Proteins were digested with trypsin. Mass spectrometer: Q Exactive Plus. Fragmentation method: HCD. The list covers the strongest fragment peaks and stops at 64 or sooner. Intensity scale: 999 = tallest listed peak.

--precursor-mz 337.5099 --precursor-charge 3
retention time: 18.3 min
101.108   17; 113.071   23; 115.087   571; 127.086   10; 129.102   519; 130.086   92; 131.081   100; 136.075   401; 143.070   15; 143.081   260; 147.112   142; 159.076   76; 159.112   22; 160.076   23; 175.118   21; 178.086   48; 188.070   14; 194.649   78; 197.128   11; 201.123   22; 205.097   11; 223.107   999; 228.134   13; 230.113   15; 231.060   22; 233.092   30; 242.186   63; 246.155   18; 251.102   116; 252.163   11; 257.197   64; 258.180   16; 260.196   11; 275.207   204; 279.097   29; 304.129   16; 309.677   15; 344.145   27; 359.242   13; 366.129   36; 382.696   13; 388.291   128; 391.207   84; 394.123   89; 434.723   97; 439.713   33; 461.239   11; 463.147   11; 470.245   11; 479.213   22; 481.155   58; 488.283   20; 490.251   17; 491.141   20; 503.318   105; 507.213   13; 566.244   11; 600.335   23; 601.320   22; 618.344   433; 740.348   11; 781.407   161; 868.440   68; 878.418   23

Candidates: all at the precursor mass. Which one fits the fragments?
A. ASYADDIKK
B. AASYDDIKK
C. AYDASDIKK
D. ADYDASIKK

Answer B: AASYDDIKK.

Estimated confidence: 99%
Fragment annotation: 101.108 [K immonium], 115.087 [a2], 129.102 [y1-18], 130.086 [y1-17], 131.081 [int. AS-28], 136.075 [Y immonium], 143.081 [b2], 147.112 [y1], 159.076 [int. AS], 194.649 [y3^2+], 223.107 [int. SY-28], 230.113 [b3], 231.060 [int. DD], 233.092 [int. SY-18], 242.186 [int. IK], 251.102 [int. SY], 252.163 [y4^2+], 257.197 [y2-18], 258.180 [y2-17], 275.207 [y2], 279.097 [int. YD], 309.677 [y5^2+], 344.145 [int. DDI], 366.129 [int. SYD], 382.696 [y6-17^2+], 388.291 [y3], 391.207 [y6^2+], 394.123 [int. YDD], 434.723 [y7^2+], 461.239 [y8-18^2+], 470.245 [y8^2+], 481.155 [int. SYDD], 503.318 [y4], 600.335 [y5-18], 601.320 [y5-17], 618.344 [y5], 781.407 [y6], 868.440 [y7]